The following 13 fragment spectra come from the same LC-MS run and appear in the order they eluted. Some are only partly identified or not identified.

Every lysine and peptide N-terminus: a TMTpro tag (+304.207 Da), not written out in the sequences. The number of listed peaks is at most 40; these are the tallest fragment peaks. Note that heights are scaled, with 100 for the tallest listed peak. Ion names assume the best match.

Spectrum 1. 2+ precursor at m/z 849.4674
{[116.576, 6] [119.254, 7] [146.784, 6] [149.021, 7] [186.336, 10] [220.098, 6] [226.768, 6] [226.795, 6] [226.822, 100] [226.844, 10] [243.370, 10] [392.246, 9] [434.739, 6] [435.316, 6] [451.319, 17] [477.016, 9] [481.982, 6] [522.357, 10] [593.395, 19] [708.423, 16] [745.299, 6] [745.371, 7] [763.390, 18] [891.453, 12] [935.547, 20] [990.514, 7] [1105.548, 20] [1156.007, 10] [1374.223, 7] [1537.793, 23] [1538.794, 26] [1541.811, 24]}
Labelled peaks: 451.319 -> y1; 522.357 -> y2; 593.395 -> y3; 708.423 -> y4; 935.547 -> y7; 392.246 -> b1; 763.390 -> b4; 891.453 -> b6; 990.514 -> b7; 1105.548 -> b8
Suggested sequence: SQQN(deam)GAVDAAK, fairly confident, 95%
Observed mass: 1696.920 Da; Order not fixed by the main ion series: Q2-N4, G5-A6

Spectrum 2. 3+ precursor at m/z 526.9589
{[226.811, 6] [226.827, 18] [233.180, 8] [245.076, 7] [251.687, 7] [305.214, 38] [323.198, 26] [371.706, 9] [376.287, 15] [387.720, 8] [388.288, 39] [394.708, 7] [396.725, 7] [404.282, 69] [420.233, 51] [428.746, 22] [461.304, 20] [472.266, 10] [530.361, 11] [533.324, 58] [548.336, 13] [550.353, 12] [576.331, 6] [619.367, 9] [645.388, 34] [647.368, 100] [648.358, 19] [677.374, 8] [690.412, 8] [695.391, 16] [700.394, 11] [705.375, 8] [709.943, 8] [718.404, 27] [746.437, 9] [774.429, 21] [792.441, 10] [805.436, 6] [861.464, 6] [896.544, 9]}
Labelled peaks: -
Suggested sequence: unidentified
Observed mass: 1577.855 Da

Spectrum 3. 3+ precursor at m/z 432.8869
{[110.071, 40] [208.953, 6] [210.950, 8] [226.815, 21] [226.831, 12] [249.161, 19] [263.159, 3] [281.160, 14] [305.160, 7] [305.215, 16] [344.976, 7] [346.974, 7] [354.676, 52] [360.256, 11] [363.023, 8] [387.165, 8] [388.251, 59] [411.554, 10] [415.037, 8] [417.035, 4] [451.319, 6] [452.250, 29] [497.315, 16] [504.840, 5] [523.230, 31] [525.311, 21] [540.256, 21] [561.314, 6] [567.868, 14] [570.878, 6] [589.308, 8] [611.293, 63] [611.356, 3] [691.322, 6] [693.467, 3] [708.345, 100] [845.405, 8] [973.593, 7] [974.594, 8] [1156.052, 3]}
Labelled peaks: 540.256 -> y3; 611.293 -> y4; 708.345 -> y5; 354.676 -> y5^2; 845.405 -> y6; 452.250 -> b1; 589.308 -> b2; 305.160 -> y2-17; 523.230 -> y3-17; 691.322 -> y5-17; 525.311 -> b2-64; 561.314 -> a2; 411.554 -> precursor-64^3; 387.165 -> int. PAW(diox); 110.071 -> imm. H; 305.215 -> intact tag
Suggested sequence: M(ox)HPAW(diox)FR, fairly confident, 90%
Observed mass: 1295.639 Da; Order not fixed by the main ion series: W5-R7

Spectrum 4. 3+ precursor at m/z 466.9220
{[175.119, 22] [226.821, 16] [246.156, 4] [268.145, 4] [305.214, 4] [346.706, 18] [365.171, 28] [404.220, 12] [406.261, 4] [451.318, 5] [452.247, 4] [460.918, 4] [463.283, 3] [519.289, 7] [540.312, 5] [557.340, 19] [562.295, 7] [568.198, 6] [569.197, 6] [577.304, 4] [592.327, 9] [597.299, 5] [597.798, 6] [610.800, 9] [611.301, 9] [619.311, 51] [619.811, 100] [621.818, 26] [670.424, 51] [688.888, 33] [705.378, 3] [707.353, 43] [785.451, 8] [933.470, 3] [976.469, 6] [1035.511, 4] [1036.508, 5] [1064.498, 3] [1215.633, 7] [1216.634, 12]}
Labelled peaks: 175.119 -> y1; 246.156 -> y2; 557.340 -> y5; 670.424 -> y6; 404.220 -> y7^2; 406.261 -> b1; 463.283 -> b2; 592.327 -> b3; 540.312 -> y5-17; 976.469 -> y9-17; 460.918 -> precursor-18^3; 305.214 -> intact tag
Suggested sequence: TGEDIPITAR, carrying a sodium ion in place of a proton (+21.982 Da) at an undetermined site, fairly confident, 90%
Observed mass: 1397.744 Da

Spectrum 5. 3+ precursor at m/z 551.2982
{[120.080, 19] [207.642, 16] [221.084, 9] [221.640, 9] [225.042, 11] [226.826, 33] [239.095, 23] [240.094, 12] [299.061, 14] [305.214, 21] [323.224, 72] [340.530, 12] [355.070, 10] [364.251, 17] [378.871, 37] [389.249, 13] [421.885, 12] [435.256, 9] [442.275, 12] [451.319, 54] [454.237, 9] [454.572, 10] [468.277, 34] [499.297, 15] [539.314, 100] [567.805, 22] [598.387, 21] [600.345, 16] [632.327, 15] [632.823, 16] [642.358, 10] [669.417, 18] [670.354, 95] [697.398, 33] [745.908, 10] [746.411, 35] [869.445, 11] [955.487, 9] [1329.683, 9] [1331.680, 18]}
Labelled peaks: 442.275 -> y4; 221.640 -> y4^2; 499.297 -> y5; 600.345 -> y6; 697.398 -> y7; 869.445 -> y9; 468.277 -> b1; 539.314 -> b2; 670.354 -> b3; 955.487 -> b6; 642.358 -> a3; 305.214 -> intact tag
Suggested sequence: YAMIGDPTGALT(-h2o)R, tentative, 60%
Observed mass: 1650.873 Da

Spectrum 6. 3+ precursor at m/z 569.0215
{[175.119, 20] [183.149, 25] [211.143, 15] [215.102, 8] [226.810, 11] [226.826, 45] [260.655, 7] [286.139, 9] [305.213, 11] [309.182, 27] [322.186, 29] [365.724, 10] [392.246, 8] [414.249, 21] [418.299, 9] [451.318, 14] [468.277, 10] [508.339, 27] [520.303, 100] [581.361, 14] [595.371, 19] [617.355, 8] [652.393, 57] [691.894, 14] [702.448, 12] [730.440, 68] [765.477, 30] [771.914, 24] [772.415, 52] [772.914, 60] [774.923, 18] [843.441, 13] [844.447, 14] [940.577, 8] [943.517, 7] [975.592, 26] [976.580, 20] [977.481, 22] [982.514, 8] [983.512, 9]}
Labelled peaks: 451.318 -> y1; 508.339 -> y2; 595.371 -> y3; 652.393 -> y4; 765.477 -> y5; 392.246 -> b1; 520.303 -> b2; 617.355 -> b3; 730.440 -> b4; 940.577 -> b6; 702.448 -> a4; 468.277 -> int. PIIGS; 305.213 -> intact tag
Suggested sequence: SQPLPIIGSGK, confident, 99%
Observed mass: 1704.043 Da; Order not fixed by the main ion series: P5-I6

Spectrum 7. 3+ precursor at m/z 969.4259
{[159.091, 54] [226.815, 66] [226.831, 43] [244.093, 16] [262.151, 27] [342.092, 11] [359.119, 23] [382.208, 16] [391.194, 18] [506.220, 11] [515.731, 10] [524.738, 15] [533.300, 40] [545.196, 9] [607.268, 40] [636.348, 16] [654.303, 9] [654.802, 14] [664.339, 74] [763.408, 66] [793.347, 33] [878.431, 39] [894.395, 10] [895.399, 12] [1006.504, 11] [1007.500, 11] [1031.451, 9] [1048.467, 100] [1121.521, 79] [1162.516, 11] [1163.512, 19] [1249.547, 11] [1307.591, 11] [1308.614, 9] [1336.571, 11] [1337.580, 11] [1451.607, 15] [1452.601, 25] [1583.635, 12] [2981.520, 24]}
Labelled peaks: 262.151 -> y2; 391.194 -> y3; 506.220 -> y4; 607.268 -> y5; 793.347 -> y6; 894.395 -> y7; 1048.467 -> y9; 524.738 -> y9^2; 1162.516 -> y10; 1249.547 -> y11; 1336.571 -> y12; 1451.607 -> y13; 533.300 -> b3; 664.339 -> b4; 763.408 -> b5; 878.431 -> b6; 1121.521 -> b8; 1307.591 -> b9; 1031.451 -> y9-17; 515.731 -> y9-18^2; 636.348 -> a4; 244.093 -> int. DQ; 359.119 -> int. DQD; 545.196 -> int. DQDW; 159.091 -> imm. W; 895.399 -> y7+i; 1163.512 -> y10+i; 1337.580 -> y12+i; 1452.601 -> y13+i
Suggested sequence: GGNMVDQDWM(ox)DSSNPGTWTDESR with an M+1 precursor, fairly confident, 90%
Observed mass: 2905.256 Da (M+1 peak); Order not fixed by the main ion series: G1-N3, Q7-D8, P15-G16, S22-R23

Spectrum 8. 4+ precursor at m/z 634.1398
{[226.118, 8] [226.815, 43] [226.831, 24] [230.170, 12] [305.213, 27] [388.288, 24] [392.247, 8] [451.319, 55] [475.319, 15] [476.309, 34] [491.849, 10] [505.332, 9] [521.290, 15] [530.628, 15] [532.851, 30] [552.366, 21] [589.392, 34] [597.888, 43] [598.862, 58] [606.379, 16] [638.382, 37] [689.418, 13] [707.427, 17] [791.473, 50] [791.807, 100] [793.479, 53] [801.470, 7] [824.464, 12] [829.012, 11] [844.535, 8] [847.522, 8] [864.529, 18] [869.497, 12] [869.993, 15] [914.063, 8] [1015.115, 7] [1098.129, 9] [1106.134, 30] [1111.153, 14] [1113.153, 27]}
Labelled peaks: 451.319 -> y1; 869.497 -> y5; 829.012 -> y9^2; 864.529 -> y10^2; 914.063 -> y11^2; 1015.115 -> y13^2; 392.247 -> b1; 505.332 -> b2; 606.379 -> b3; 707.427 -> b4; 689.418 -> b4-18; 305.213 -> intact tag
Suggested sequence: SLTTVALLEKPDALK plus a sodium ion in place of a proton (+21.982 Da), site not determined, fairly confident, 90%
Protein: Hypoxanthine phosphoribosyltransferase (hpt, Q6MIE2); Location: 123-137; Observed mass: 2532.530 Da

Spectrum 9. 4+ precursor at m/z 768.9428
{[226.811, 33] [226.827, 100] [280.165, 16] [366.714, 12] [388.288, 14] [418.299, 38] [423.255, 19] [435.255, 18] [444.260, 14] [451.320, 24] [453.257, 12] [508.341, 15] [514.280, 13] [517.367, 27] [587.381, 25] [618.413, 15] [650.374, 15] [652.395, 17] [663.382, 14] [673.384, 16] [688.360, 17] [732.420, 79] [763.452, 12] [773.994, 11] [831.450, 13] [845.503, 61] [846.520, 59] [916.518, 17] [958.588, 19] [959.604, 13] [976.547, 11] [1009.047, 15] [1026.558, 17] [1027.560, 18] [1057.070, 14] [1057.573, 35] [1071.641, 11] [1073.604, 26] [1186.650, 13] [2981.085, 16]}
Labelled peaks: 688.360 -> y6; 1026.558 -> y9; 418.299 -> b1; 517.367 -> b2; 618.413 -> b3; 846.520 -> b5; 959.604 -> b6; 587.381 -> int. PGK; 1027.560 -> y9+i
Suggested sequence: IVTLDIPGKPWDTPQLAAELER with an M+2 precursor, fairly confident, 90%
Observed mass: 3071.742 Da (M+2 peak); Order not fixed by the main ion series: L4-D5, P7-T13, P14-L16, A17-R22

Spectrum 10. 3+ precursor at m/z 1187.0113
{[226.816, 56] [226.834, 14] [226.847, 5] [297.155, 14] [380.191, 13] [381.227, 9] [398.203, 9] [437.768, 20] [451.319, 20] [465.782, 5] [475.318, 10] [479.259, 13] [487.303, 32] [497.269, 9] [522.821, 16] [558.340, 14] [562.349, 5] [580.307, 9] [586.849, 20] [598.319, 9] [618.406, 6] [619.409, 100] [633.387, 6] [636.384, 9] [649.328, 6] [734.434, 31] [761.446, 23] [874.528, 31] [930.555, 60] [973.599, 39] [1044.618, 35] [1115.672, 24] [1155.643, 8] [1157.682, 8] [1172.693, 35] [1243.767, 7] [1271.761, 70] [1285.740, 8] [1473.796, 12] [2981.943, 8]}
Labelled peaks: 451.319 -> y1; 619.409 -> y3; 734.434 -> y4; 930.555 -> y6; 465.782 -> y6^2; 1157.682 -> y8; 1285.740 -> y10; 475.318 -> b2; 562.349 -> b3; 633.387 -> b4; 761.446 -> b5; 874.528 -> b6; 973.599 -> b7; 1115.672 -> b9; 1172.693 -> b10; 1271.761 -> b11; 1243.767 -> a11; 297.155 -> int. PAQ; 398.203 -> int. PAQT; 497.269 -> int. PAQTV; 598.319 -> int. PAQTVT
Suggested sequence: AVSAQLVAAGVPAQTVTSIGM(ox)GALNPVDPAK with an M+1 precursor, tentative, 45%; or AVSAQLVAAGVP(ox)AQTVTSIGMGALNPVDPAK with an M+1 precursor, tentative, 40%
The site of the modification is ambiguous.
Protein: Putative outer membrane protein (yiaD, Q6MJK7); Location: 159-189; Observed mass: 3558.012 Da (M+1 peak)

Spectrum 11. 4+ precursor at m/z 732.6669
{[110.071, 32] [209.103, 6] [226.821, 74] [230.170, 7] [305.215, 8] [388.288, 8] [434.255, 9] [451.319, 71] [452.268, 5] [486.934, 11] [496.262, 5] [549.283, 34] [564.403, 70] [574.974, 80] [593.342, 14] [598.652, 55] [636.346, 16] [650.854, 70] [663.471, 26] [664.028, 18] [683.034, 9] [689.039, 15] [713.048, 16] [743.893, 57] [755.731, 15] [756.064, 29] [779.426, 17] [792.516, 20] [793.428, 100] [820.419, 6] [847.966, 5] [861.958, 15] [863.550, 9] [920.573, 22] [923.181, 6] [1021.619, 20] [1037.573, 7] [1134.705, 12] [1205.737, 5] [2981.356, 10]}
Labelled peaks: 451.319 -> y1; 564.403 -> y2; 663.471 -> y3; 792.516 -> y4; 863.550 -> y5; 920.573 -> y6; 1021.619 -> y7; 1134.705 -> y8; 1205.737 -> y9; 434.255 -> b1; 549.283 -> b2; 593.342 -> b5^2; 650.854 -> b6^2; 743.893 -> b7^2; 793.428 -> b8^2; 861.958 -> b9^2; 574.974 -> b9^3; 598.652 -> b10^3; 636.346 -> b11^3; 689.039 -> b13^3; 755.731 -> b15^3; 209.103 -> int. HA; 110.071 -> imm. H; 305.215 -> intact tag; 756.064 -> b15^3+i
Suggested sequence: EN(deam)GFKDWVHALTGAEVLK, confident, 99%
Protein: nitrite reductase (cytochrome; ammonia-forming) (nrfA, Q6MJF3); Location: 277-294; Observed mass: 2926.638 Da; Order not fixed by the main ion series: G3-K5

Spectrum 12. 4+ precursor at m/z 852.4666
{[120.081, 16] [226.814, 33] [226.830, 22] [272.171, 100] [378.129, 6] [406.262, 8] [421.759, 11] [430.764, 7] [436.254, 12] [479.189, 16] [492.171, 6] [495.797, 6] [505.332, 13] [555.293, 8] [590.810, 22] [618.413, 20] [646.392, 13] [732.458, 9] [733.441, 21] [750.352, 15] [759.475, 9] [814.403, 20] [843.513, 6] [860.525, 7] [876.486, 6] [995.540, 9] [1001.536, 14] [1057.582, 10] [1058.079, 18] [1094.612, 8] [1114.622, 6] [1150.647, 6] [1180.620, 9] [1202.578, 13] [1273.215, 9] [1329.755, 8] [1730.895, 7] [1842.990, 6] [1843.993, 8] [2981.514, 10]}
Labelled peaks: 272.171 -> y2; 750.352 -> y6; 1057.582 -> y19^2; 406.262 -> b1; 505.332 -> b2; 618.413 -> b3; 733.441 -> b4; 995.540 -> b6; 1180.620 -> b8; 1150.647 -> b19^2; 378.129 -> int. N(deam)FD; 479.189 -> int. PHED; 492.171 -> int. N(deam)FDN; 120.081 -> imm. F; 1058.079 -> y19^2+i
Suggested sequence: TVIN(deam)FDNAIIAAGSRPIQLPFIPHEDPR, fairly confident, 85%
Observed mass: 3405.837 Da; Order not fixed by the main ion series: F5-D6, N7-A8, I10-L19, P20-I22, P23-D26, P27-R28

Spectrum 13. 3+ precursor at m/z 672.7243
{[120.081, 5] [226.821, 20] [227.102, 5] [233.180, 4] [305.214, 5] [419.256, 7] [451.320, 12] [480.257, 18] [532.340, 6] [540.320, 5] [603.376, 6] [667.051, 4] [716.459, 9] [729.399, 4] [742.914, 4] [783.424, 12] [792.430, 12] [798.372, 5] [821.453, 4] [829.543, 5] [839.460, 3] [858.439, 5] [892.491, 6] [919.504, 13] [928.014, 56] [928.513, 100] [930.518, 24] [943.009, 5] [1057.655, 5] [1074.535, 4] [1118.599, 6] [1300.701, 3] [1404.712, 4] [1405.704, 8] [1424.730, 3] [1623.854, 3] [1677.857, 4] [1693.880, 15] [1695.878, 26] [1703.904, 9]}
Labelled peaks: -
Suggested sequence: unassigned
Observed mass: 2015.151 Da

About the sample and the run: Protease used: trypsin. Spectra from Orbitrap Fusion Lumos.